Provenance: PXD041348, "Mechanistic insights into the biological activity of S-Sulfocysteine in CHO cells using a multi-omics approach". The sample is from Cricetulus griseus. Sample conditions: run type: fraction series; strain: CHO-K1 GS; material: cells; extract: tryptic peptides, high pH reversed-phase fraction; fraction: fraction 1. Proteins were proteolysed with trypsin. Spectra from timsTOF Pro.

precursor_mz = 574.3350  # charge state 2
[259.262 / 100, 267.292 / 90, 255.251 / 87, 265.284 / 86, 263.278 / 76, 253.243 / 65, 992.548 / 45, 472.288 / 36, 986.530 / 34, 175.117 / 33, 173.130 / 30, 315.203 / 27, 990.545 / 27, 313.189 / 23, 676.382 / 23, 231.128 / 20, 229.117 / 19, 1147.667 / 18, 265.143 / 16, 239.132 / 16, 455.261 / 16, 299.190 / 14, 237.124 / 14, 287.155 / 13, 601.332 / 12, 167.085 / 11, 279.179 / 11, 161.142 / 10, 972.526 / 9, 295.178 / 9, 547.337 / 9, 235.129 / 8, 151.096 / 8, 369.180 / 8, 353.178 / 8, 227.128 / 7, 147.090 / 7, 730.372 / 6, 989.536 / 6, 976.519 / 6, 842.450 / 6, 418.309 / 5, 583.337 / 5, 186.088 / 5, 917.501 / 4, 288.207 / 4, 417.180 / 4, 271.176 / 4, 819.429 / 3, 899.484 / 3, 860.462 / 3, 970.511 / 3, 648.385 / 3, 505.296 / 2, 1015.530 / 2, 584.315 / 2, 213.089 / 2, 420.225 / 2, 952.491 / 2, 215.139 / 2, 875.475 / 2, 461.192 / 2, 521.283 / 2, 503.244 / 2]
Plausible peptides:
  [TMTpro]-LEEPSLR (fairly high)
PTMs: a TMTpro tag on the N-terminus
Molecular formula: C44[13C]7H87N11[15N]2O16
Calculated mass: 1146.6569 Da
Error: -1.3 ppm
Order not fixed by the main ion series: P4-S5
Peak identities:
y1	175.117
y2-NH3	271.176
y2	288.207
y4-NH3	455.261
y4	472.288
b2	547.337
y5-NH3	584.315
y5	601.332
a3	648.385
b3	676.382
y6	730.372
b5-H2O	842.450
b5	860.462
precursor	1147.667